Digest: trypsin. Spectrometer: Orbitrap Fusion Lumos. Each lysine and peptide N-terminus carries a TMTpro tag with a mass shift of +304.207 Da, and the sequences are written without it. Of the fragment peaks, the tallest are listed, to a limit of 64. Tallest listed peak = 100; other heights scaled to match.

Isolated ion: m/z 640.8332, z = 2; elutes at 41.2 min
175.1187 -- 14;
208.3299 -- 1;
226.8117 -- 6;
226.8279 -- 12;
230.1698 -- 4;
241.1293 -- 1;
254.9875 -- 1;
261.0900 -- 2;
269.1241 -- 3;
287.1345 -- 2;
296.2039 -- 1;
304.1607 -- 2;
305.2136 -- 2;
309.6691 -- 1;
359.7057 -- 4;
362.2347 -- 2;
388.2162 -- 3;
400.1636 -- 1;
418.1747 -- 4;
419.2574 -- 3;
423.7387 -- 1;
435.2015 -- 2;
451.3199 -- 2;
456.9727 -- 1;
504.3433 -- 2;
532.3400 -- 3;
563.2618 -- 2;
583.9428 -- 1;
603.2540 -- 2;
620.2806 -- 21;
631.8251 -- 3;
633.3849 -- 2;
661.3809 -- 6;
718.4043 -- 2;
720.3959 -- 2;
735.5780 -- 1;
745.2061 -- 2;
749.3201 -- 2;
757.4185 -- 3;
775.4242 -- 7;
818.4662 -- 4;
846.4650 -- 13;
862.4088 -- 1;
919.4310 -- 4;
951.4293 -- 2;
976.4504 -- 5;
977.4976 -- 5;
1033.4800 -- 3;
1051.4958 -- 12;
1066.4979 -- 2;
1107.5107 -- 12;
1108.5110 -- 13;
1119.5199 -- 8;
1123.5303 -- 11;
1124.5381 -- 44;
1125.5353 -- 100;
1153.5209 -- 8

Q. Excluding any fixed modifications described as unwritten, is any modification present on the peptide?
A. No modification to report.

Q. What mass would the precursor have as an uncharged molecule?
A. 1279.652 Da [(m/z − 1.00728) × 2].

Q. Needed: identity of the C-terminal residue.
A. The residue is arginine (R).

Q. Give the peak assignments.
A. 175.1187 = y1 +R | 304.1607 = y2 +E | 435.2015 = y3 +M | 563.2618 = y5 +GA | 620.2806 = y6 +G | 749.3201 = y7 +E | 862.4088 = y8 +L | 919.4310 = y9 +G | 362.2347 = b1 +G | 419.2574 = b2 +G | 532.3400 = b3 +L | 661.3809 = b4 +E | 718.4043 = b5 +G | 775.4242 = b6 +G | 846.4650 = b7 +A | 977.4976 = b8 +M | 287.1345 = y2-NH3 | 418.1747 = y3-NH3 | 603.2540 = y6-NH3 | 757.4185 = b6-H2O | 504.3433 = a3 | 633.3849 = a4 | 818.4662 = a7 | 631.8251 = p-H2O++ | 305.2136 = cleaved tag

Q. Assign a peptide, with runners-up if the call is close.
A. GGLEGGAMER
Match confidence: 99%

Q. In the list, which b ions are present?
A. b1, b2, b3, b4, b5, b6, b7 and b8.

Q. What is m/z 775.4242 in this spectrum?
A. m/z 775.4242 represents b6, namely the first 6 residues (GGLEGG), charge 1+.

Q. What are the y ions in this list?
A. y1, y2, y3, y5, y6, y7, y8 and y9.